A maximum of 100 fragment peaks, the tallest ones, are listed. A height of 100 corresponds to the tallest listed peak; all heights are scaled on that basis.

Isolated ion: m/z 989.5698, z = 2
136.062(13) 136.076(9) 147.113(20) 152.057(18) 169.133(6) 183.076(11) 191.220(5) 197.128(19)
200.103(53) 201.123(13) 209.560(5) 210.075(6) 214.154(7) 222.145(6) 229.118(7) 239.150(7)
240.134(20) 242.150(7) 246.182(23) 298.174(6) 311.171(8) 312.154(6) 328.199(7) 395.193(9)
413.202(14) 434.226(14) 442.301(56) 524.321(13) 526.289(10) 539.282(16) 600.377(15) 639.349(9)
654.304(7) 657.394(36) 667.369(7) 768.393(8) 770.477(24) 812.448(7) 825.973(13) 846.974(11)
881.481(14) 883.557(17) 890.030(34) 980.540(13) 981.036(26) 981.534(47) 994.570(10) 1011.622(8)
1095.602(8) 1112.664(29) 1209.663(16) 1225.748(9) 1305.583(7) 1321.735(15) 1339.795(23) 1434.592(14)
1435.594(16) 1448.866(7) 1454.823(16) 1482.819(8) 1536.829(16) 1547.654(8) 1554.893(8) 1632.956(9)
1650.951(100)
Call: AQKPVDNITQIIGGTPVVK (99%)
Mods: none; Theoretical neutral mass: 1977.1259 Da; Mass error: -0.4 ppm; Bond coverage: 14 of 18; Protein: Cysteine synthase (cysK, P63870)
Peaks accounted for: 147.11 is y1 | 169.13 is internal-PV-CO | 183.08 is b2-NH3 | 197.13 is internal-PV | 200.10 is b2 | 214.15 is internal-QI-CO | 242.15 is internal-QI | 246.18 is y2 | 298.17 is internal-TPV | 311.17 is b3-NH3 | 312.15 is internal-PVD | 328.20 is b3 | 442.30 is y4 | 524.32 is b5 | 539.28 is b10-H2O++ | 600.38 is y6 | 639.35 is b6 | 657.39 is y7 | 770.48 is y8 | 825.97 is y16++ | 883.56 is y9 | 890.03 is y17++ | 1011.62 is y10 | 1112.66 is y11 | 1225.75 is y12 | 1321.74 is b12 | 1339.80 is y13 | 1454.82 is y14 | 1536.83 is b15 | 1632.96 is y16-H2O | 1650.95 is y16

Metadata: Species of origin: Staphylococcus aureus. Experimental condition: material: cytoplasmic proteins; method: label-free nanoLC-MS/MS. Proteins were cut into peptides with trypsin.